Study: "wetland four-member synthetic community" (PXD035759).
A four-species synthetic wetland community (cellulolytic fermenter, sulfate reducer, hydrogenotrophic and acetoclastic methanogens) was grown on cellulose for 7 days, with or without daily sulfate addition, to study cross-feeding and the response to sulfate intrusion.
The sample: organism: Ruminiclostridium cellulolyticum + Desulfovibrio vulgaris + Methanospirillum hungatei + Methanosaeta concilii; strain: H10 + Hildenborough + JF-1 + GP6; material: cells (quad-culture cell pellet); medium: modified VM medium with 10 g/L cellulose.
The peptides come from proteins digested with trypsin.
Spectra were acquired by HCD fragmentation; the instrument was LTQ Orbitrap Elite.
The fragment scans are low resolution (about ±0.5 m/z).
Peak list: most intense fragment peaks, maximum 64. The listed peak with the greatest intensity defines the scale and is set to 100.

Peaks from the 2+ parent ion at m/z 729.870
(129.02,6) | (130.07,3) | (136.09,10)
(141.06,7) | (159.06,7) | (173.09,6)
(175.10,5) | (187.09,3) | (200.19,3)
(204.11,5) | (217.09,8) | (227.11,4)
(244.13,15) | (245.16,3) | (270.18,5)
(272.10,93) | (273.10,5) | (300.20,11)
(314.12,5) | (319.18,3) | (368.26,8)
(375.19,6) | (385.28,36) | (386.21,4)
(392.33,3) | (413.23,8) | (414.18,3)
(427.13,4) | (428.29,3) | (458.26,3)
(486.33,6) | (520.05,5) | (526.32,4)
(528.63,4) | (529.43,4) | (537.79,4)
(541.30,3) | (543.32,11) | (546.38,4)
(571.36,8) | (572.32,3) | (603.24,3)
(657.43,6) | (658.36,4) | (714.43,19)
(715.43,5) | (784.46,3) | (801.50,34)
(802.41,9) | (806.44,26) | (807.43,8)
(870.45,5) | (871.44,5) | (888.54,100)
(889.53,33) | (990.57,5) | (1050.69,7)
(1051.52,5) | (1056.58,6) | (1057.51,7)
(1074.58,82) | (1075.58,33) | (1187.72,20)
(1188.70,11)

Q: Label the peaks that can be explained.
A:
175.10	y1
486.33	y4
657.43	y6
714.43	y7
801.50	y8
888.54	y9
1074.58	y10
1187.72	y11
173.09	b2
272.10	b3
571.36	b5
658.36	b6
270.18	y2-H2O
526.32	y5-NH3
870.45	y9-H2O
244.13	a3
368.26	y3-NH3 or b4-NH3
385.28	y3 or b4
543.32	y5 or a5
159.06	immonium W
572.32	b5 M+1
715.43	y7 M+1
889.53	y9 M+1
1075.58	y10 M+1
1188.70	y11 M+1

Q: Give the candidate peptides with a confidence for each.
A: DGVLWSSGNGTPLR, 0.99